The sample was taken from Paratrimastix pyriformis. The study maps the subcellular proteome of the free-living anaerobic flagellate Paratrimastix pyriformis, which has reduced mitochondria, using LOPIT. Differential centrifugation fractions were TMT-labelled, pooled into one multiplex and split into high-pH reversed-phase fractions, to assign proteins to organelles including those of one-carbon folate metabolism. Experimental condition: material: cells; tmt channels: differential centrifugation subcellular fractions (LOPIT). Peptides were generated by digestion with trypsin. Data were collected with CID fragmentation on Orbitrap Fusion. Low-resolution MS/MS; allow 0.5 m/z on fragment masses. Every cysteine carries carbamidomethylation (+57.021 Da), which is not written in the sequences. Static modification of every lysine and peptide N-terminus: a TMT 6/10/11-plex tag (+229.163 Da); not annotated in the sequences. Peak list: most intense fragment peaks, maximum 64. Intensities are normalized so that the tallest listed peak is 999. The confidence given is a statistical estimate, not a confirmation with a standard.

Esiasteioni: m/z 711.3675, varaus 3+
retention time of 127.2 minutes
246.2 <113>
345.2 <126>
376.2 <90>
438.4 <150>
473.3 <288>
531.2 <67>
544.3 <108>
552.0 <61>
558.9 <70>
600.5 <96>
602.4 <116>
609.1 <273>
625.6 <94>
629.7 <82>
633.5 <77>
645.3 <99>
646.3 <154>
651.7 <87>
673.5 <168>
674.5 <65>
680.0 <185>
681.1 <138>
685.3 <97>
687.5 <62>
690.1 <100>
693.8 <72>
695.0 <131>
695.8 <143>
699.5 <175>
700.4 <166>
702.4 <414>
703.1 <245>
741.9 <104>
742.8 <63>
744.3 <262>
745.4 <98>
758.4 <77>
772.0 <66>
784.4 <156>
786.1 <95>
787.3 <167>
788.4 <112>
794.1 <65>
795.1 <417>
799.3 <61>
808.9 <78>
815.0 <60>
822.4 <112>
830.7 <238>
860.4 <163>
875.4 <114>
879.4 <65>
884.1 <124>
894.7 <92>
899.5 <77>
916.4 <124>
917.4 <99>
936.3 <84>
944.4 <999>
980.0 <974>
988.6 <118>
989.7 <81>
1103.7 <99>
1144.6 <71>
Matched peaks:
y2: 246.2
y3: 345.2
y4: 473.3
b3: 531.2
y5: 544.3
b10^2+: 609.1
y11^2+: 629.7
b5: 645.3
y6 or b11^2+: 673.5
y12^2+: 695.0
b6 or y13^2+: 744.3
b13-18^2+: 786.1
y7: 787.3
b13^2+: 795.1
b14^2+: 830.7
b7: 875.4
b15^2+: 894.7
y8: 916.4
b16^2+: 944.4
b8: 988.6
b8 M+1: 989.7
b9: 1103.7
y10: 1144.6
Likeliest peptide: SDVGGVMLN[Deamidated]IENEAQVAR (very likely, 95%)
Modifications: deamidation on N9
Elemental formula: C86[13C]4H151N24[15N]O32S
Precursor error: +1.1 ppm
Cleavages seen: 12 of 17
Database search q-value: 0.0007
Precursor neutral mass: 2131.081 Da
Order taken from the database: S1-V3, N12-E13, A17-R18